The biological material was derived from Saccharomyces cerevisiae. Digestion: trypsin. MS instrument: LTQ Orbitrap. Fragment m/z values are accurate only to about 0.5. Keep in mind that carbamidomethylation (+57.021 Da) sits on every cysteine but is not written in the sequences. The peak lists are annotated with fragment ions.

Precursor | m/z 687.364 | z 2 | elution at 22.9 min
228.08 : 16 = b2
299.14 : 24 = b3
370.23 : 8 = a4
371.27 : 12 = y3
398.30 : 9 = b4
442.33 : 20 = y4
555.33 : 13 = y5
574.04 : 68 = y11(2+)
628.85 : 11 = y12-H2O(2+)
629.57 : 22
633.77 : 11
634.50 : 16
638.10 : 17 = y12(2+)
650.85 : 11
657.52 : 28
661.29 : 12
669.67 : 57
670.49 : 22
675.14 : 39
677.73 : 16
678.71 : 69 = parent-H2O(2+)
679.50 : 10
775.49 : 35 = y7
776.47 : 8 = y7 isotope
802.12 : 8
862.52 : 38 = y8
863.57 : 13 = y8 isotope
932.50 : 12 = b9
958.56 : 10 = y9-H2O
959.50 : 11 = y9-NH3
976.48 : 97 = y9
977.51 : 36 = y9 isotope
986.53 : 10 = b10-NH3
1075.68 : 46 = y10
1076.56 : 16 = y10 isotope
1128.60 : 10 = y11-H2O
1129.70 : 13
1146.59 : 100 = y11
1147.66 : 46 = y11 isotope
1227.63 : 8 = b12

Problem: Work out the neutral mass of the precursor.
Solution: 1372.713 Da; that is (m/z − 1.00728) times 2.

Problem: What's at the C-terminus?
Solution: Lysine (K)

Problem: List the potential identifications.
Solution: VQAVNSGYIASHK 99%